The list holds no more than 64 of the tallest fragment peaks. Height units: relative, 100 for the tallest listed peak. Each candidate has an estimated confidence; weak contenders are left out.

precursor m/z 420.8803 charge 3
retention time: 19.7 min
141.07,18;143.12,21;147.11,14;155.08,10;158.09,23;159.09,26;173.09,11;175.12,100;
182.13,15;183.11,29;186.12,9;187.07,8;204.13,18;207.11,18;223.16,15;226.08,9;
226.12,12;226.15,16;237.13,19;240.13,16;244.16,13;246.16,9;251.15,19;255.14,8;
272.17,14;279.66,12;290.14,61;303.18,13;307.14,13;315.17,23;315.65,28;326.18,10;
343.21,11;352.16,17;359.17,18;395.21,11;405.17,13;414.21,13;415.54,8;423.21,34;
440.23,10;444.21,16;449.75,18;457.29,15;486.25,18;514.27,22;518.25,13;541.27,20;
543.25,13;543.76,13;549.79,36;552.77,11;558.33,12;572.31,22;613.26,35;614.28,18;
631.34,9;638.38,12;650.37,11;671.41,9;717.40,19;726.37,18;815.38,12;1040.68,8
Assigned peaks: 175.12 is y1 | 290.14 is y2 | 405.17 is y3 | 518.25 is y4 | 631.34 is y5 | 552.77 is y9²⁺ | 359.17 is b3 | 315.65 is b5²⁺ | 486.25 is b8²⁺ | 543.76 is b9²⁺ | 158.09 is y1-NH3 | 613.26 is b5-NH3 | 307.14 is b5-NH3²⁺
What it could be:
1. RSDRDLIDDR [0.99]
Mods: none; Formula: C49H85N19O20; Calculated monoisotopic mass: 1259.6218 Da; Precursor mass error: -2.2 ppm; Share of listed intensity explained: 31%; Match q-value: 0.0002; Source protein: Splicing factor U2AF subunit (MMYC01_206489, A0A175W400); Order not fixed by the main ion series: S2-D3, R4-D5

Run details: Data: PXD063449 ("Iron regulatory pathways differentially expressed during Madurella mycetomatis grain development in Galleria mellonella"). Organism of origin: Madurella mycetomatis. Conditions of this sample: strain: MM55; material: mycelia; treatment: iron limitation; time: 7 days; medium: iron-deplete yeast nitrogen base with glucose and glutamine, pH 6.5; extract: SDS lysate, FASP tryptic digest. Enzyme: trypsin. Mass spectrometer Q Exactive, fragmentation HCD.